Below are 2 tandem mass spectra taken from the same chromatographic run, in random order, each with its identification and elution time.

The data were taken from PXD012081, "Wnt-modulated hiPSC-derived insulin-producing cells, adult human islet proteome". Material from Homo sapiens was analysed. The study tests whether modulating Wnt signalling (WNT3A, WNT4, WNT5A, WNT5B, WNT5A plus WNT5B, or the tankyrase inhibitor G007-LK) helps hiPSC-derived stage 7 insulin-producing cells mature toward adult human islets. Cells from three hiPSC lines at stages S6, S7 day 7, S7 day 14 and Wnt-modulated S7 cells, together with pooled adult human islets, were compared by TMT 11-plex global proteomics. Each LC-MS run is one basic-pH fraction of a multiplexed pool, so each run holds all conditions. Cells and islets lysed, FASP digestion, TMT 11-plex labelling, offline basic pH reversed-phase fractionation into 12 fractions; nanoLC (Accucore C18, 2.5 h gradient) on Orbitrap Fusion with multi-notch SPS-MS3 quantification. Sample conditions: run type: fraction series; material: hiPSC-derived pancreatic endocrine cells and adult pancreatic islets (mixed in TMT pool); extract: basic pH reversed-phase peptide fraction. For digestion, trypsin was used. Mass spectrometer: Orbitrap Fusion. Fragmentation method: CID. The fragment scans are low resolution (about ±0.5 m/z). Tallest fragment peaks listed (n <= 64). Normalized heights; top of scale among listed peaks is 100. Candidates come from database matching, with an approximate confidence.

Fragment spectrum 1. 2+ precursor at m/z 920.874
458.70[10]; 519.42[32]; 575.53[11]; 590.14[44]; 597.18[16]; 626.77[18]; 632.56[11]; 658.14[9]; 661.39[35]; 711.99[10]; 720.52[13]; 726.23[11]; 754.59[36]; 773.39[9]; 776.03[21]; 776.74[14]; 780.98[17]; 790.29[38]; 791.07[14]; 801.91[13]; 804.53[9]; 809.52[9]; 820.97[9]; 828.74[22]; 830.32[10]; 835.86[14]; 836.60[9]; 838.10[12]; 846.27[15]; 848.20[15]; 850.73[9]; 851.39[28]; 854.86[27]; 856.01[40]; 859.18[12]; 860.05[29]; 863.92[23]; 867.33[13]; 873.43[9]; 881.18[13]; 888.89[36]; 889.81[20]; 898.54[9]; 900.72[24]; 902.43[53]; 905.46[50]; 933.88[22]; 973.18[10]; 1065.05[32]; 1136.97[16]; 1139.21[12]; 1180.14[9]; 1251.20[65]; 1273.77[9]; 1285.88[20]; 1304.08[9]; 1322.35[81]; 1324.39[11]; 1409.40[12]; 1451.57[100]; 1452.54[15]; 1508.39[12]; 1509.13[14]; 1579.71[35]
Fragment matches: y7 at 661.39; y10 +EC[+57.0215]D at 1065.05; y12 +GE at 1251.20; y13 +A at 1322.35; y14 +S at 1409.40; b7 at 905.46; b9 +C[+57.0215]D at 1180.14; b12 +AAE at 1451.57; b13 +G at 1508.39; b14 +A at 1579.71; b3 or y5 at 519.42; y6 or b4 at 590.14; y8 or b6 at 776.03; b12 isotope at 1452.54
Candidate sequences: {"[+229.1629]-SDSAGEEC[+57.0215]DAAEGAEN": "99%"}
RT (min): 12.6

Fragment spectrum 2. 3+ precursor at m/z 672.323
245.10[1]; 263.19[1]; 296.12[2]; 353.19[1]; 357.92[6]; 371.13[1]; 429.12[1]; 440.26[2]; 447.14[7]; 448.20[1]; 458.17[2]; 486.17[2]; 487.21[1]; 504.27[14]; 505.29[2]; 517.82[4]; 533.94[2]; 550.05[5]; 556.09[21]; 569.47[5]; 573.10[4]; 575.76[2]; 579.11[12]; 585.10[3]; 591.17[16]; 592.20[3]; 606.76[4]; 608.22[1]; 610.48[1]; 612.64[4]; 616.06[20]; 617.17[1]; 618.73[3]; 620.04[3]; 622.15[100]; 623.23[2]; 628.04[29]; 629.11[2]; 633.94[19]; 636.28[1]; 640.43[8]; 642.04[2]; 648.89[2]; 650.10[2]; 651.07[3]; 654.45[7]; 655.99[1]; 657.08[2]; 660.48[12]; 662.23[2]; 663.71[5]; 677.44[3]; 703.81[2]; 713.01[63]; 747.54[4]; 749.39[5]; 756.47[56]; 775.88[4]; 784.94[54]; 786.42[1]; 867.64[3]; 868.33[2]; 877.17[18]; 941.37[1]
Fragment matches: y4 at 447.14; y5 +G at 504.27; y6 +S at 591.17; y8 +SA at 749.39; b9++ at 533.94; b10++ +A at 569.47; b11++ +E at 633.94; b12++ +S at 677.44; b13++ +A at 713.01; b14++ +S at 756.47; b15++ +G at 784.94; b17++ +PS at 877.17; y6-H2O at 573.10; y4 isotope at 448.20; y5 isotope at 505.29; y6 isotope at 592.20
Candidate sequences: {"[+229.1629]-AGEARPGPTAESASGPSED": "99%"}
RT (min): 17.2